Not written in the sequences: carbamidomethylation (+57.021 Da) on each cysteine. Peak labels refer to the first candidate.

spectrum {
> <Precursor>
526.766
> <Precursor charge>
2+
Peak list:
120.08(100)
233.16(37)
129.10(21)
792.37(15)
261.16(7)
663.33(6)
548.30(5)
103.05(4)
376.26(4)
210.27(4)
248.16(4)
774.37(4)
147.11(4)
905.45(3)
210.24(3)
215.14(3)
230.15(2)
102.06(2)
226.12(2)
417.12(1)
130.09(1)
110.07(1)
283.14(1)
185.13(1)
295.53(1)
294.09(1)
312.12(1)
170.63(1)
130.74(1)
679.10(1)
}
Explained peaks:
- 147.11: y(1) +K
- 248.16: y(2) +T
- 376.26: y(3) +K
- 548.30: y(5) +GD
- 663.33: y(6) +D
- 792.37: y(7) +E
- 905.45: y(8) +L
- 261.16: b(2) +FL
- 129.10: y(1)-H2O
- 130.09: y(1)-NH3
- 230.15: y(2)-H2O
- 774.37: y(7)-H2O
- 233.16: a(2)
- 417.12: EDGD internal
- 102.06: Imm-E
- 120.08: Imm-F
Assignment: FLEDGDKTK, 99%
Mods: none
Explained intensity: 89%
Bond coverage: 7 of 8
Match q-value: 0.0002
From protein: Translation initiation factor IF-3 (infC, A0AAE5ZCV1)
Residues: 111-119
Organism: Cupriavidus necator
Measured neutral mass: 1051.517 Da
Stretches of unproven order: G5-D6

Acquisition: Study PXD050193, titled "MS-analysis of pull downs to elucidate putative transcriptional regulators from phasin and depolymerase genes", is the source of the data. The material is from Cupriavidus necator H16. Experimental condition: strain: Re2058/pCB113 (derived from H16); material: promoter pull-down eluate from crude protein extract; medium: mineral salts medium with canola oil and urea; treatment: promoter DNA pull-down. Peptides were generated by digestion with trypsin. Source instrument: Q Exactive HF. Processing: isotope clusters collapsed and converted to charge 1; other peaks left as measured.